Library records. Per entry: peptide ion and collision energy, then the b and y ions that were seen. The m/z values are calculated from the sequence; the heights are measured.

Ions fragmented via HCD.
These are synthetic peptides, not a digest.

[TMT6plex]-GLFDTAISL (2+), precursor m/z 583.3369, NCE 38
132.102; 0.20 [y1] / 219.134; 0.51 [y2] / 287.192; 0.04 [b1] /
400.276; 0.15 [b2] / 547.344; 0.19 [b3] / 662.371; 0.54 [b4] /
763.419; 0.62 [b5] / 834.456; 1.00 [b6] / 947.540; 0.10 [b7]

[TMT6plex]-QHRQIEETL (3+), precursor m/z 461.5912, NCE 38
132.102; 0.63 [y1] / 233.150; 0.25 [y2] / 326.198; 0.24 [b3++] /
358.229; 0.11 [b1] / 390.227; 0.39 [b4++] / 446.769; 0.28 [b5++] /
495.288; 0.09 [b2] / 511.291; 1.00 [b6++] / 575.812; 0.68 [b7++] /
604.319; 0.16 [y5] / 626.336; 0.07 [b8++] / 1150.617; 0.02 [b7]

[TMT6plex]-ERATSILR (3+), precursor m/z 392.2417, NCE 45
175.119; 1.00 [y1] / 258.161; 0.15 [b2++] / 288.203; 0.26 [y2] /
293.679; 0.02 [b3++] / 330.706; 0.02 [y6++] / 344.203; 0.04 [b4++] /
359.213; 0.22 [b1] / 387.719; 0.08 [b5++] / 401.287; 0.10 [y3] /
408.756; 0.02 [y7++] / 488.319; 0.21 [y4] / 515.314; 0.02 [b2] /
660.404; 0.11 [y6] / 687.399; 0.02 [b4] / 774.431; 0.03 [b5]

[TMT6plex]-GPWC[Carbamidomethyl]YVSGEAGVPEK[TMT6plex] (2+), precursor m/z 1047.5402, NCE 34
287.192; 0.09 [b1] / 376.276; 0.25 [y1] / 384.244; 0.01 [b2] /
505.318; 0.02 [y2] / 570.324; 0.07 [b3] / 602.371; 1.00 [y3] /
701.440; 0.05 [y4] / 730.354; 0.12 [b4] / 758.461; 0.08 [y5] /
829.498; 0.10 [y6] / 893.418; 0.15 [b5] / 904.448; 0.01 [y14++] /
958.541; 0.02 [y7] / 992.486; 0.16 [b6] / 1015.562; 0.07 [y8] /
1079.518; 0.07 [b7] / 1102.594; 0.12 [y9] / 1136.540; 0.04 [b8] /
1201.663; 0.05 [y10] / 1265.582; 0.09 [b9] / 1336.619; 0.06 [b10] /
1364.726; 0.03 [y11] / 1393.641; 0.14 [b11] / 1492.709; 0.16 [b12] /
1524.757; 0.02 [y12] / 1718.805; 0.01 [b14]

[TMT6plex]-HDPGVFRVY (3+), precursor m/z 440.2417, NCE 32
182.081; 0.04 [y1] / 184.118; 0.16 [b1++] / 241.632; 0.25 [b2++] /
281.150; 0.02 [y2] / 290.158; 0.09 [b3++] / 318.669; 0.20 [b4++] /
367.229; 0.34 [b1] / 419.235; 0.15 [y7++] / 437.251; 0.07 [y3] /
482.256; 1.00 [b2] / 519.788; 0.02 [b7++] / 579.309; 0.01 [b3] /
584.319; 0.70 [y4] / 636.330; 0.26 [b4] / 683.388; 0.32 [y5] /
735.399; 0.03 [b5] / 740.409; 0.70 [y6] / 837.462; 0.33 [y7]

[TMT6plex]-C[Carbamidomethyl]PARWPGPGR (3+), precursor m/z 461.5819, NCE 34
165.100; 0.02 [y3++] / 175.119; 0.42 [y1] / 232.140; 0.02 [y2] /
242.137; 0.14 [y5++] / 329.193; 0.14 [y3] / 357.700; 0.54 [b4++] /
386.215; 0.28 [y4] / 390.201; 0.71 [b1] / 413.228; 0.03 [y7++] /
448.746; 0.02 [y8++] / 450.739; 0.08 [b5++] / 483.267; 1.00 [y5] /
487.254; 0.04 [b2] / 497.272; 0.30 [y9++] / 499.266; 0.03 [b6++] /
527.776; 0.38 [b7++] / 558.291; 0.21 [b3] / 604.813; 0.15 [b9++] /
669.347; 0.35 [y6] / 714.392; 0.03 [b4] / 993.538; 0.02 [y9]

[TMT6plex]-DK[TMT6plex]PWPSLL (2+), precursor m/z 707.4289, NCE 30
245.186; 0.07 [y2] / 332.218; 0.02 [y3] / 345.197; 0.52 [b1] /
429.271; 0.36 [y4] / 493.297; 0.80 [b4++] / 541.824; 0.13 [b5++] /
585.340; 0.82 [b6++] / 615.350; 0.03 [y5] / 641.882; 1.00 [b7++] /
702.455; 0.21 [b2] / 712.403; 0.11 [y6] / 985.587; 0.24 [b4] /
1069.661; 0.22 [y7]

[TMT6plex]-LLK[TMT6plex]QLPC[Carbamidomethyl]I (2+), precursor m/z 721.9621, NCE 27
292.133; 0.03 [y2] / 343.254; 0.10 [b1] / 389.185; 0.57 [y3] /
456.338; 0.06 [b2] / 471.331; 0.11 [b4++] / 502.269; 0.05 [y4] /
527.873; 1.00 [b5++] / 576.399; 0.06 [b6++] / 656.415; 0.30 [b7++] /
813.596; 0.05 [b3] / 941.655; 0.07 [b4] / 1054.739; 0.34 [b5] /
1100.670; 0.05 [y7]

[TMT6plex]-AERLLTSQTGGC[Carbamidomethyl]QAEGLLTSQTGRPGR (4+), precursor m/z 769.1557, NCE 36
175.119; 0.17 [y1] / 329.193; 0.33 [y3] / 564.832; 0.17 [b8++] /
615.356; 0.17 [b9++] / 621.849; 0.50 [y12++] / 672.378; 0.33 [b11++] /
686.371; 0.17 [y13++] / 721.889; 0.17 [y14++] / 752.393; 0.33 [b12++] /
816.422; 0.50 [b13++] / 851.941; 0.33 [b14++] / 915.810; 0.17 [b24+++] /
916.462; 0.50 [b15++] / 922.955; 0.33 [y18++] / 944.973; 0.83 [b16++] /
959.502; 0.17 [y9] / 967.168; 0.17 [b26+++] / 973.479; 1.00 [y19++] /
1001.515; 0.33 [b17++]

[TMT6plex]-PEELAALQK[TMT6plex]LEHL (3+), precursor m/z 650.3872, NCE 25
132.102; 0.03 [y1] / 269.161; 0.57 [y2] / 398.203; 0.10 [y3] /
434.776; 0.04 [y5++] / 498.806; 0.10 [y6++] / 511.287; 0.11 [y4] /
555.348; 0.12 [y7++] / 585.308; 0.04 [b3] / 590.866; 0.04 [y8++] /
626.385; 0.07 [y9++] / 682.927; 0.04 [y10++] / 698.392; 0.04 [b4] /
719.937; 0.33 [b9++] / 769.429; 0.08 [b5] / 776.479; 0.32 [b10++] /
840.466; 0.22 [b6] / 841.000; 1.00 [b11++] / 868.545; 0.07 [y5] /
953.551; 0.05 [b7] / 996.604; 0.04 [y6]